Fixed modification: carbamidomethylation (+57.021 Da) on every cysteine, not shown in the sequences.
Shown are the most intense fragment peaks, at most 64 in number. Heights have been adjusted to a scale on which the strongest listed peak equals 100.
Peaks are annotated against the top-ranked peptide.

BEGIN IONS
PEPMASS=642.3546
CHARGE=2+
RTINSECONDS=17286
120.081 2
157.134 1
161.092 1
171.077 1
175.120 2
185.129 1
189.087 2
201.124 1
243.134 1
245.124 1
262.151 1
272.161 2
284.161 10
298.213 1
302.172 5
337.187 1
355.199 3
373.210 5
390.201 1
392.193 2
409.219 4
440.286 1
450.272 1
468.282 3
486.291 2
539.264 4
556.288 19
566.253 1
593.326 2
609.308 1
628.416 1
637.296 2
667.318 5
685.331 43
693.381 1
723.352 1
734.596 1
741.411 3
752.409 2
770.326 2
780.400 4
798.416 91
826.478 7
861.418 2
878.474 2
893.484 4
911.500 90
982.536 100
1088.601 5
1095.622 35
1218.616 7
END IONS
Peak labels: 175.120 y1 +R; 262.151 y2 +S; 409.219 y3 +F; 556.288 y4 +F; 685.331 y5 +E; 798.416 y6 +L; 911.500 y7 +L; 982.536 y8 +A; 1095.622 y9 +L; 189.087 b2 +TS; 302.172 b3 +L; 373.210 b4 +A; 486.291 b5 +L; 245.124 y2-NH3; 392.193 y3-NH3; 539.264 y4-NH3; 667.318 y5-H2O; 780.400 y6-H2O; 893.484 y7-H2O; 171.077 b2-H2O; 284.161 b3-H2O; 355.199 b4-H2O; 468.282 b5-H2O; 161.092 a2; 157.134 int(LA-CO); 185.129 int(LA); 201.124 int(SL); 243.134 int(LE); 272.161 int(SLA); 298.213 int(LAL); 390.201 int(LEF); 120.081 imm. F
Putative IDs:
1. TSLALLEFFSR | 99%
PTMs: none
Cleavages seen: 9 of 10
Organism: Toxoplasma gondii
Neutral mass: 1282.695 Da
Residues the ladder does not order: T1-S2

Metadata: The study covers Homo sapiens and Toxoplasma gondii RH. The sample: strain: RH AP2XII-1 mAID / AP2XI-2 mAID; material: infected human foreskin fibroblast cells; genotype: AP2XII-1 and AP2XI-2 conditional double knockdown (auxin-inducible degron); treatment: indole-3-acetic acid (AP2 depletion); time: 48 h; medium: DMEM with 10% fetal bovine serum. Enzymatic digestion was performed using trypsin. Which instrument? Q Exactive HF.